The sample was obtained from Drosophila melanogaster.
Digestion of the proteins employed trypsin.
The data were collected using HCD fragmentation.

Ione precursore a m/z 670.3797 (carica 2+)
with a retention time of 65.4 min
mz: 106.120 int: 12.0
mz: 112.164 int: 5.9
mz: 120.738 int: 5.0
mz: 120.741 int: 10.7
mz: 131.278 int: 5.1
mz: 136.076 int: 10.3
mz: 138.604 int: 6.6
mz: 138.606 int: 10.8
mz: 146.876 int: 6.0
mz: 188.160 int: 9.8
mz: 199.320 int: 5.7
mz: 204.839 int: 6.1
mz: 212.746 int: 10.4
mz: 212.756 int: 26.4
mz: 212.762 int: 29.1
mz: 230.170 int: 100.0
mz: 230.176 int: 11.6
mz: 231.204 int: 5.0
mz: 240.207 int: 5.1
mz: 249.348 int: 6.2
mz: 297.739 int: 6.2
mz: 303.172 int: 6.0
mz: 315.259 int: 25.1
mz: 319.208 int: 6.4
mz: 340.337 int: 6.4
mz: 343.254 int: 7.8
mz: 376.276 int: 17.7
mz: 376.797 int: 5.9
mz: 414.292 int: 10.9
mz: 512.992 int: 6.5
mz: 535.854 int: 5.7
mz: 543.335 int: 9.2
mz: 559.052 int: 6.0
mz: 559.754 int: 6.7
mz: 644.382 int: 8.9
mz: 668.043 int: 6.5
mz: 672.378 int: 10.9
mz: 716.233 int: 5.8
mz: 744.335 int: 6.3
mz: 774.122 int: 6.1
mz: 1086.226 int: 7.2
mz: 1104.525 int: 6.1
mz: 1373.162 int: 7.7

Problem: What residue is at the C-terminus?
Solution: K, lysine.

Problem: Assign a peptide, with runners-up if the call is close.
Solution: [TMT6plex]-IAEEYEK[TMT6plex]
Confidence: 95%
Close rivals: nothing close

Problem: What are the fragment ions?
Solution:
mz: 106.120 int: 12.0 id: ?
mz: 112.164 int: 5.9 id: ?
mz: 120.738 int: 5.0 id: ?
mz: 120.741 int: 10.7 id: ?
mz: 131.278 int: 5.1 id: ?
mz: 136.076 int: 10.3 id: Imm-Y
mz: 138.604 int: 6.6 id: ?
mz: 138.606 int: 10.8 id: ?
mz: 146.876 int: 6.0 id: ?
mz: 188.160 int: 9.8 id: ?
mz: 199.320 int: 5.7 id: ?
mz: 204.839 int: 6.1 id: ?
mz: 212.746 int: 10.4 id: ?
mz: 212.756 int: 26.4 id: ?
mz: 212.762 int: 29.1 id: ?
mz: 230.170 int: 100.0 id: whole tag
mz: 230.176 int: 11.6 id: ?
mz: 231.204 int: 5.0 id: ?
mz: 240.207 int: 5.1 id: ?
mz: 249.348 int: 6.2 id: ?
mz: 297.739 int: 6.2 id: ?
mz: 303.172 int: 6.0 id: ?
mz: 315.259 int: 25.1 id: a1
mz: 319.208 int: 6.4 id: ?
mz: 340.337 int: 6.4 id: ?
mz: 343.254 int: 7.8 id: b1
mz: 376.276 int: 17.7 id: y1
mz: 376.797 int: 5.9 id: ?
mz: 414.292 int: 10.9 id: b2
mz: 512.992 int: 6.5 id: ?
mz: 535.854 int: 5.7 id: ?
mz: 543.335 int: 9.2 id: b3
mz: 559.052 int: 6.0 id: ?
mz: 559.754 int: 6.7 id: ?
mz: 644.382 int: 8.9 id: a4
mz: 668.043 int: 6.5 id: ?
mz: 672.378 int: 10.9 id: b4
mz: 716.233 int: 5.8 id: ?
mz: 744.335 int: 6.3 id: ?
mz: 774.122 int: 6.1 id: ?
mz: 1086.226 int: 7.2 id: ?
mz: 1104.525 int: 6.1 id: ?
mz: 1373.162 int: 7.7 id: ?

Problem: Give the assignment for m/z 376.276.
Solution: The ion y1 gives the peak at m/z 376.276; it corresponds to the last residue (K), charge 1+.

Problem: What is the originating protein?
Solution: Nedd8-activating enzyme E1 regulatory subunit (APP-BP1, Q9VTE9), residues 391 to 397.

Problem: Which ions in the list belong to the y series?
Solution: y1.

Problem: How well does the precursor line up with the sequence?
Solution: Calculation gives m/z 670.3791, hence an error of +0.9 ppm.